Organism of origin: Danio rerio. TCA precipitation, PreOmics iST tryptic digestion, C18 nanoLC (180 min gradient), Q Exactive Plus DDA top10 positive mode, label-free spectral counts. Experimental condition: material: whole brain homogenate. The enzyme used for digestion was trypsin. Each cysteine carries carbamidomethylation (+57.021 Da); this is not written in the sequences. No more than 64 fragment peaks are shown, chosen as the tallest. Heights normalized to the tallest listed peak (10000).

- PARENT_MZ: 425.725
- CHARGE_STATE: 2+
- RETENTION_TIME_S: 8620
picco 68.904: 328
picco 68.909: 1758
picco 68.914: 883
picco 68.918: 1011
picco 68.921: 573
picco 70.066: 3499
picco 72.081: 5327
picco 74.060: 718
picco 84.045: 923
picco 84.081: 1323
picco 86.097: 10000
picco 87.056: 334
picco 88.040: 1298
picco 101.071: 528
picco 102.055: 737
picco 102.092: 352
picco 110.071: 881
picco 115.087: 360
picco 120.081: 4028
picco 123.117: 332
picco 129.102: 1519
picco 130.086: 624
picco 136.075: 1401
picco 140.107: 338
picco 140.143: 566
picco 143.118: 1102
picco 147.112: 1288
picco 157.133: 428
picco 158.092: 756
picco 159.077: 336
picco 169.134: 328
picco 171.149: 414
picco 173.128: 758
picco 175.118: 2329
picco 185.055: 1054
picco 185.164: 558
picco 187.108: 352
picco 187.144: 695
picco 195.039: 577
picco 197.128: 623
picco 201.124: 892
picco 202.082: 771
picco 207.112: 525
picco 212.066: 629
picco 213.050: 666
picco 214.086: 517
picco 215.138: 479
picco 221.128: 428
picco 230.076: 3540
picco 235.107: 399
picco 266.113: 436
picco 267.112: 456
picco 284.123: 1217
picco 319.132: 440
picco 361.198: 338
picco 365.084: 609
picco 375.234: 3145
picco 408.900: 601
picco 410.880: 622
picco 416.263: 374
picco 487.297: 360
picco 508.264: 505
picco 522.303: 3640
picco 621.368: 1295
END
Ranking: {"DNVFSLR": 0.98}
Modified residues: none
Intensity explained: 54%
Cleavages seen: 4 of 6
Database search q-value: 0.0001
Protein: Titin isoform X1 (ttn.2, A0AC58GHF7)
Observed mass: 849.435 Da
Stretches of unproven order: D1-N2, S5-L6
What each peak is:
175.118 → y1
375.234 → y3
522.303 → y4
621.368 → y5
230.076 → b2
158.092 → y1-NH3
212.066 → b2-H2O
213.050 → b2-NH3
88.040 → a1
202.082 → a2
173.128 → int(SL-CO)
201.124 → int(SL)
207.112 → int(FS-CO)
235.107 → int(FS)
72.081 → immonium V
86.097 → immonium L/I
87.056 → immonium N
120.081 → immonium F